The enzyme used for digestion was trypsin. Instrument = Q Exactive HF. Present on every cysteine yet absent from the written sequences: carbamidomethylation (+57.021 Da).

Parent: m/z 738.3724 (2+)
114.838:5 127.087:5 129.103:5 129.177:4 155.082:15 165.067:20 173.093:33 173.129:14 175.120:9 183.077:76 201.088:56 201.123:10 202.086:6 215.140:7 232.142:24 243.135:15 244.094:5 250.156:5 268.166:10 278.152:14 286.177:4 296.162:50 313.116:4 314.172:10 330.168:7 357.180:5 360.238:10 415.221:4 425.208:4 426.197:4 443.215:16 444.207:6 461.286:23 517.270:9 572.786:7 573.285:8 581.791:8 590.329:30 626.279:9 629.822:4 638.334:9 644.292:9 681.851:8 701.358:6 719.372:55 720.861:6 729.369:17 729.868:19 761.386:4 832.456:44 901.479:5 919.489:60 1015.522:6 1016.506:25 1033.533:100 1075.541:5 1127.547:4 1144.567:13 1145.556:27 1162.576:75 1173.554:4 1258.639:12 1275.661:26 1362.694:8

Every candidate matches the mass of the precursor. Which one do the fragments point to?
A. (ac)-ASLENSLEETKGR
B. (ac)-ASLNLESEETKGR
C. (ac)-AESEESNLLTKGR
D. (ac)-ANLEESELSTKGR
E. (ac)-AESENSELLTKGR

Answer: A

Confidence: good, 90%
Assignments: 173.093 [a2] | 173.129 [internal SL-CO] | 175.120 [y1] | 183.077 [b2-H2O] | 201.088 [b2] | 201.123 [internal SL] | 215.140 [internal LE-CO] | 232.142 [y2] | 243.135 [internal LE] | 244.094 [internal EN] | 286.177 [a3] | 296.162 [b3-H2O] | 314.172 [b3] | 330.168 [internal SLE] | 357.180 [internal LEN] | 360.238 [y3] | 415.221 [a4] | 425.208 [b4-H2O] | 443.215 [b4] | 461.286 [y4] | 517.270 [y9++] | 572.786 [y10-H2O++] | 573.285 [y10-H2O++ isotope] | 581.791 [y10++] | 590.329 [y5] | 626.279 [b6-H2O] | 629.822 [y11-NH3++] | 638.334 [y11++] | 644.292 [b6] | 681.851 [y12++] | 701.358 [y6-H2O] | 719.372 [y6] | 729.369 [p-H2O++] | 729.868 [p-NH3++] | 832.456 [y7] | 901.479 [y8-H2O] | 919.489 [y8] | 1015.522 [y9-H2O] | 1016.506 [y9-NH3] | 1033.533 [y9] | 1144.567 [y10-H2O] | 1145.556 [y10-NH3] | 1162.576 [y10] | 1258.639 [y11-NH3] | 1275.661 [y11] | 1362.694 [y12]